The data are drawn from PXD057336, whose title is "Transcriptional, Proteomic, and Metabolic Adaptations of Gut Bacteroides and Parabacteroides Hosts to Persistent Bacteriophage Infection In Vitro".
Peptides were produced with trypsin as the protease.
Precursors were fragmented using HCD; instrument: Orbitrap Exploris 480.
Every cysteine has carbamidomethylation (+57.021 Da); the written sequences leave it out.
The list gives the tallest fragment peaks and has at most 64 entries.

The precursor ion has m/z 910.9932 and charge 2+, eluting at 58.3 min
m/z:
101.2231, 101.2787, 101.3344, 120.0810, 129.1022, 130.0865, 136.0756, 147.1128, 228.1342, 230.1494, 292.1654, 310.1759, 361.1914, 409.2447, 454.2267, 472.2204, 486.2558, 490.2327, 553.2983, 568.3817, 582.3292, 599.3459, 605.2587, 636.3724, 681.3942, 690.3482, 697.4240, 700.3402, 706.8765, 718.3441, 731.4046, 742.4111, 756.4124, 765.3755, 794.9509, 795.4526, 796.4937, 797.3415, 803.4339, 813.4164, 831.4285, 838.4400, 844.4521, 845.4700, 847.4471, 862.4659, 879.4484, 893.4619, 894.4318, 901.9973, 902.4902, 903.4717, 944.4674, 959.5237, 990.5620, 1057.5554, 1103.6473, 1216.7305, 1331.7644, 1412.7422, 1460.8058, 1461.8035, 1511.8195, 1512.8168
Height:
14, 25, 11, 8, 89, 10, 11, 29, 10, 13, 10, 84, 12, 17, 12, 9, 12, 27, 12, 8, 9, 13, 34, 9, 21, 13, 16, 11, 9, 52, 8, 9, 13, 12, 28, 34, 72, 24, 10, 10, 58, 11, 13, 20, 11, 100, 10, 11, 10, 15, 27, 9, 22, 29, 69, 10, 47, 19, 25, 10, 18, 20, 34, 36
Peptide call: MTKEDIIKPENLVYK
Confidence in the match: confident, 99%
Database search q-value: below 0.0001
Measured neutral mass: 1819.972 Da
Explained peaks: 129.1022 -> y1-H2O; 130.0865 -> y1-NH3; 136.0756 -> Imm-Y; 147.1128 -> y1; 228.1342 -> int(NL); 230.1494 -> int(TK); 292.1654 -> y2-H2O; 310.1759 -> y2; 361.1914 -> b3; 409.2447 -> y3; 454.2267 -> int(PENL); 472.2204 -> b4-H2O; 486.2558 -> int(KEDI); 490.2327 -> b4; 553.2983 -> int(PENLV); 605.2587 -> b5; 636.3724 -> y5; 690.3482 -> a6; 700.3402 -> b6-H2O; 706.8765 -> b12++; 718.3441 -> b6; 756.4124 -> b13++; 794.9509 -> y13++; 795.4526 -> y13++ M+1; 803.4339 -> a7; 813.4164 -> b7-H2O; 831.4285 -> b7; 844.4521 -> y7-H2O; 845.4700 -> y14++; 862.4659 -> y7; 901.9973 -> prec-H2O++; 902.4902 -> prec-NH3++; 959.5237 -> b8; 990.5620 -> y8; 1103.6473 -> y9; 1216.7305 -> y10; 1331.7644 -> y11; 1412.7422 -> b12; 1460.8058 -> y12; 1461.8035 -> y12 M+1; 1511.8195 -> b13; 1512.8168 -> b13 M+1